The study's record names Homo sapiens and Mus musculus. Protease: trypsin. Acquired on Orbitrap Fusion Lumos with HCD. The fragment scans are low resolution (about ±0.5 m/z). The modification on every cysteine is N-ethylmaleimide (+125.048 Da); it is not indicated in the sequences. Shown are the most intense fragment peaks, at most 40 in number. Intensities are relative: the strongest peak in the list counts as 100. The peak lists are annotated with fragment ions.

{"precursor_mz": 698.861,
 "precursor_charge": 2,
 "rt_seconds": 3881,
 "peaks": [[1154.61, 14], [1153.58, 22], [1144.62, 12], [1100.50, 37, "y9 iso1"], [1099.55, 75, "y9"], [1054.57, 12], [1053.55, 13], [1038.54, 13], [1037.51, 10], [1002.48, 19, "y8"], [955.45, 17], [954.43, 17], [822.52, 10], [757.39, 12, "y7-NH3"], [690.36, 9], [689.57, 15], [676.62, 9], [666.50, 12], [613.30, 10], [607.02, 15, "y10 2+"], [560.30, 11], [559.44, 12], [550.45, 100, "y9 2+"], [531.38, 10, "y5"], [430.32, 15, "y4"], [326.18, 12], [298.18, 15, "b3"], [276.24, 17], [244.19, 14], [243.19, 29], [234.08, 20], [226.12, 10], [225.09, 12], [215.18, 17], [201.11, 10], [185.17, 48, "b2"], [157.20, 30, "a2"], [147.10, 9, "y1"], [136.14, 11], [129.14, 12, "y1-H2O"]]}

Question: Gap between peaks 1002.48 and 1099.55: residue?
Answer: The gap amounts to 97.07; the matching residue is proline (P) at residue mass 97.05.

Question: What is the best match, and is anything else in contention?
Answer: AILPCQDTPSVK
Confidence: 99%
Close rivals: nothing close

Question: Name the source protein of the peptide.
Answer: Leukotriene A-4 hydrolase (LTA4H, P09960, Homo sapiens), residues 143 to 154; it is shared, with other genes numbering 1.

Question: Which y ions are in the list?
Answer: y1, y4, y5, y8, y9 and y10.